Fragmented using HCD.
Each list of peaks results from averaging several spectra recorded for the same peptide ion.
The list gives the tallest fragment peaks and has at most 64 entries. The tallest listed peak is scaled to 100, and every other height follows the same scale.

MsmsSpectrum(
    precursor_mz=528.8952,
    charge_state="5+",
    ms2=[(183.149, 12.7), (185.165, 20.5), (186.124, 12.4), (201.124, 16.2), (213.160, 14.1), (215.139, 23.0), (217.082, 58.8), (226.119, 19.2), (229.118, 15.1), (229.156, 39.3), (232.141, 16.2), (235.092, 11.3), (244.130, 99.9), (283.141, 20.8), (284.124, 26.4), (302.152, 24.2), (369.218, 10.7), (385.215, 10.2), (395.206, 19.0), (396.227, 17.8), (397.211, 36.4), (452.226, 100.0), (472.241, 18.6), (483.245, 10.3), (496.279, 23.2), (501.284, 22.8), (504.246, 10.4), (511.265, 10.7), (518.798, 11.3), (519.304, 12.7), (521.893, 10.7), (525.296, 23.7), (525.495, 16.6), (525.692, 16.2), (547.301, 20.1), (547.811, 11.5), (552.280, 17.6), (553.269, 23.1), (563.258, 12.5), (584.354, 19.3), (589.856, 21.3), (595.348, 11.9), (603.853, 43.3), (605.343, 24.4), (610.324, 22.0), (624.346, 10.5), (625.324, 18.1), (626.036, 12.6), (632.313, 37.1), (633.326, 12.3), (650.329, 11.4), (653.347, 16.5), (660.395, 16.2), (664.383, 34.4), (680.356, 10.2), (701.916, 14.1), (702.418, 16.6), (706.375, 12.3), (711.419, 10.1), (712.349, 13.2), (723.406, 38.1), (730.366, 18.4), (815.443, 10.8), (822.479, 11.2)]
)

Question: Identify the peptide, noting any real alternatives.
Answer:
  LRDAKPQGGIGLLTVKLDDPTGYGR (near certain)

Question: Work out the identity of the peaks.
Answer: 232.141 -> y2+, 283.141 -> PQG internal, 385.215 -> b3+, 395.206 -> y3+, 396.227 -> b7-H2O++, 452.226 -> y4+, 472.241 -> KLDD internal, 518.798 -> b10++, 519.304 -> b10++ 13C, 525.296 -> precursor-H2O^5, 525.495 -> precursor-NH3^5, 525.692 -> precursor-NH3^5 13C, 547.301 -> b11++, 547.811 -> b11++ 13C, 552.280 -> y10-H2O++, 553.269 -> y5+, 584.354 -> b5+, 595.348 -> b12-NH3++, 603.853 -> b12++, 626.036 -> b18+++, 632.313 -> y6-H2O+, 633.326 -> y6-H2O+ 13C, 650.329 -> y6+, 660.395 -> b13++, 664.383 -> b19+++, 701.916 -> b14-H2O++, 702.418 -> b14-NH3++